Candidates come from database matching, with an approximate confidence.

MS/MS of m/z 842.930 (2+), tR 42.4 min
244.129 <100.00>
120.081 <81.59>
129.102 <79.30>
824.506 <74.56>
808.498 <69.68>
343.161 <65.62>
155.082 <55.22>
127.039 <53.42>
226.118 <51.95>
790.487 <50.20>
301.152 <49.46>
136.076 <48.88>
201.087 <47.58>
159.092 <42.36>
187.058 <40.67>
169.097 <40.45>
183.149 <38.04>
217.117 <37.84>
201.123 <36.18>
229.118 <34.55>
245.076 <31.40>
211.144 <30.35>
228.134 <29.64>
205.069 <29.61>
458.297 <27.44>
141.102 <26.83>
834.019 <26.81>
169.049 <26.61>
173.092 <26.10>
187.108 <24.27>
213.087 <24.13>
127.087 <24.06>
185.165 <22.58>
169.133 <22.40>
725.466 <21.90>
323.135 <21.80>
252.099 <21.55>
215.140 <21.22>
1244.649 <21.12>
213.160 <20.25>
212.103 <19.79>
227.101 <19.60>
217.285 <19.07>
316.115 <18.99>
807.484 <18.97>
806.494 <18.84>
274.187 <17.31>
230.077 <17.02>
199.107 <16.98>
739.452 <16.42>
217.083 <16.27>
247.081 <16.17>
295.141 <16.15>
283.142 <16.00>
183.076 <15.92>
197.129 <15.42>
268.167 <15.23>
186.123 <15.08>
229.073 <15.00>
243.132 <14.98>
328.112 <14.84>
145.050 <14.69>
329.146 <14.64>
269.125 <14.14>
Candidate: EAIDEAKTILWNGPAG
Confidence: 50%
Labelled peaks:
| m/z | ion |
|---|---|
| 159.092 | imm W |
| 173.092 | a2 |
| 183.076 | b2-H2O |
| 201.087 | b2 |
| 226.118 | y3-H2O |
| 244.129 | y3 |
| 283.142 | y4-H2O |
| 301.152 | y4 |

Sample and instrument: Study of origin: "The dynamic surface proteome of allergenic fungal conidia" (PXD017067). The study profiles surface-exposed and secreted proteins of allergenic fungal conidia by trypsin shaving, comparing the Aspergillus fumigatus surface proteome across growth temperatures and germination stages, and extends the comparison to Alternaria alternata, Penicillium rubens and Cladosporium herbarum. Recorded for this sample: organism: Alternaria alternata; material: resting conidia. Proteolytic enzyme: trypsin. Acquired on Q Exactive.